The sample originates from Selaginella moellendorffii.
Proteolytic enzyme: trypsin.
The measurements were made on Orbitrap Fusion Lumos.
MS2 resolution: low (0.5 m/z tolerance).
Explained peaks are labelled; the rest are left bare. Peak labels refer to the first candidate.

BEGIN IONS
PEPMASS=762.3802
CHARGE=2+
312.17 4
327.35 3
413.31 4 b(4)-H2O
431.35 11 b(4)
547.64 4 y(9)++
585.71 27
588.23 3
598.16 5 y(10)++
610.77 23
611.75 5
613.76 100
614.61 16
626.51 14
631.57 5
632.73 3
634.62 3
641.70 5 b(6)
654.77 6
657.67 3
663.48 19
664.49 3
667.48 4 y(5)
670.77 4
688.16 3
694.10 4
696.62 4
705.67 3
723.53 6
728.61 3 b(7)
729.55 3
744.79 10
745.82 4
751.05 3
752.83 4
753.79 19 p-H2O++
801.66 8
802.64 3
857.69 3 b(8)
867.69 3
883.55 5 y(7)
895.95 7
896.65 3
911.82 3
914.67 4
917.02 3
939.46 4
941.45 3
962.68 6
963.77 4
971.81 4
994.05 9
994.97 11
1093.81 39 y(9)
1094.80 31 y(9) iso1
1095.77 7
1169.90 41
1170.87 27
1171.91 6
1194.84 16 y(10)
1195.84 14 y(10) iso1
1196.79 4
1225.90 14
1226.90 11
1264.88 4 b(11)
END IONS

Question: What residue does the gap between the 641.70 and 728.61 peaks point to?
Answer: gap=86.91; residue=serine (S); residue mass=87.03

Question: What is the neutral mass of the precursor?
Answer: Result 1522.746 Da; calc: (m/z − 1.00728) × 2.

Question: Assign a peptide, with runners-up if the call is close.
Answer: DTITPLSEYEDKL
Chance of being right: 99%
Close rivals: none in contention

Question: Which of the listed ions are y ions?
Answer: y5, y7, y9 and y10.

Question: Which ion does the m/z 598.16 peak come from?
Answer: Peak m/z 598.16 -> y(10)++: the last 10 residues (TPLSEYEDKL), charge 2+.

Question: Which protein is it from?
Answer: Tr-type G domain-containing protein (SELMODRAFT_411087, D8RGJ4), residues 830 to 842; it is shared, with other genes numbering 1.